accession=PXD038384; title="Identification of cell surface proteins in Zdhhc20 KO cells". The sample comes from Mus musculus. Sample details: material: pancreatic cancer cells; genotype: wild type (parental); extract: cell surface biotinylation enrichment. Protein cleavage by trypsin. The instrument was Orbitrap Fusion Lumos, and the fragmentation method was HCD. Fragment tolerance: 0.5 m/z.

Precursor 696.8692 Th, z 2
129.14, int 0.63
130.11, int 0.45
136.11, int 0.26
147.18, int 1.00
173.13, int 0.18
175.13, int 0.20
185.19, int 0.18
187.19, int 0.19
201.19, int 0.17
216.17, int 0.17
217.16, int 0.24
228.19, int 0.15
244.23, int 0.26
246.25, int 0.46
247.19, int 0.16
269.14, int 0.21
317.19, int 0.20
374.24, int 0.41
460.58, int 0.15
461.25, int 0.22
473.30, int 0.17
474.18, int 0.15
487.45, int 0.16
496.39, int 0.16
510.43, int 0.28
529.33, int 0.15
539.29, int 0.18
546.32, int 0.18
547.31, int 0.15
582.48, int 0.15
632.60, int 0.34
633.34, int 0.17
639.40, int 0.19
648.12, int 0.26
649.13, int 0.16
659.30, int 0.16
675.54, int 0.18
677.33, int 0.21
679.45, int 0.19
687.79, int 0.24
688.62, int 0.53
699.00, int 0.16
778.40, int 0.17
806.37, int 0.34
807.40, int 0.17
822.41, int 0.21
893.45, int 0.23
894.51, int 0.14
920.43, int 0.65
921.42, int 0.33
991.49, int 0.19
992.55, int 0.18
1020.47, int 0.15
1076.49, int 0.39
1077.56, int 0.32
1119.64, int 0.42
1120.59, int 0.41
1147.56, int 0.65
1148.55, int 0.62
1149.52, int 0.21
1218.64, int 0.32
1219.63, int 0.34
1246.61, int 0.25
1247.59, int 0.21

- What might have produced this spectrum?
  ERIFMENVGAVK 99%

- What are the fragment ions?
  {"y1-H2O": 129.14, "y1": 147.18, "y2-H2O": 228.19, "y2": 246.25, "b2-NH3": 269.14, "y3": 317.19, "y4": 374.24, "y5": 473.30, "b8++": 510.43, "b4-NH3": 529.33, "b4": 546.32, "y11++": 632.60, "b5-H2O": 659.30, "b5": 677.33, "p-H2O++": 687.79, "a6": 778.40, "b6": 806.37, "b6 isotope": 807.40, "b7": 920.43, "b7 isotope": 921.42, "a8": 991.49, "b9": 1076.49, "b9 isotope": 1077.56, "b10": 1147.56, "b11": 1246.61, "b11 isotope": 1247.59}

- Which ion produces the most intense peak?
  m/z 147.18 represents y1, namely the last residue (K), charge 1+.

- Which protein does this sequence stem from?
  Myelin regulatory factor (Myrf, Q3UR85), residues 672 to 683.